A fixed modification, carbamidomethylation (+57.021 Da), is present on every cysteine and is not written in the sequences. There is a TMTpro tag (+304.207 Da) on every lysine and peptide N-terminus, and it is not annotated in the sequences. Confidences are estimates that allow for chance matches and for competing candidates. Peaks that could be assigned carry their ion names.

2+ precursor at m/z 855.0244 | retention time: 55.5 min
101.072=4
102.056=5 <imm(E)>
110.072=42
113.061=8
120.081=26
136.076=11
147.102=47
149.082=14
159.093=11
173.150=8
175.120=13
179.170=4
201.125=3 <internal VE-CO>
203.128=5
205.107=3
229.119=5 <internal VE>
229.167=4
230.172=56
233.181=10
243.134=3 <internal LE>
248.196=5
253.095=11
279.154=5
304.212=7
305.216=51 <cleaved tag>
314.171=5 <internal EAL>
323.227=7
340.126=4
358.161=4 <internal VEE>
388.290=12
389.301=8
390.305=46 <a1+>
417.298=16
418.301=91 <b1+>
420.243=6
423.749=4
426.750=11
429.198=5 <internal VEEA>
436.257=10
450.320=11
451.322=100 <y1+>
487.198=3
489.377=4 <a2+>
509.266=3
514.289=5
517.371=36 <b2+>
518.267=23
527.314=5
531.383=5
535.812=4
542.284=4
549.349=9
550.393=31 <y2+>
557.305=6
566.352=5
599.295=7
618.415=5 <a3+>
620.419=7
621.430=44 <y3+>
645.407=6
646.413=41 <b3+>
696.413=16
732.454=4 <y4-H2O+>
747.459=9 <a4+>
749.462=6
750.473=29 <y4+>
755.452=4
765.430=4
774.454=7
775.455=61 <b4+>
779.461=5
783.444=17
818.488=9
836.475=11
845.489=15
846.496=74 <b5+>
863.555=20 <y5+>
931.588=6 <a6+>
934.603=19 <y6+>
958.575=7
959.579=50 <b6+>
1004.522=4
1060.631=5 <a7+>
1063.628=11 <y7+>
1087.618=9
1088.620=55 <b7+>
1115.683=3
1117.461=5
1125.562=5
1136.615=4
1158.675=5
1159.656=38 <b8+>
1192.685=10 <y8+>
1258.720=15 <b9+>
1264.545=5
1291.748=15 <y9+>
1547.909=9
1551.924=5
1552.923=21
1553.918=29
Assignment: IVEEALEAVK (prob. 99%)
Intensity explained: 57%; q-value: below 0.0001; Protein match: Catenin alpha-2 (Ctnna2, Q61301); Protein's organism: Mus musculus; Stretches of unproven order: none
Likely interfering peptide: MLFSHDYVFWCGDFNYR, 3+, precursor 854.40. Ions: 175.12 (y1+), 599.30 (y4+), 696.41 (b3+), 783.44 (b4+), 1117.46 (y8+)

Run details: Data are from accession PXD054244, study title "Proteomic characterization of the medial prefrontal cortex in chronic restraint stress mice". The sample was sourced from Mus musculus. Proteins were digested with trypsin. Note that the instrument was Orbitrap Fusion Lumos.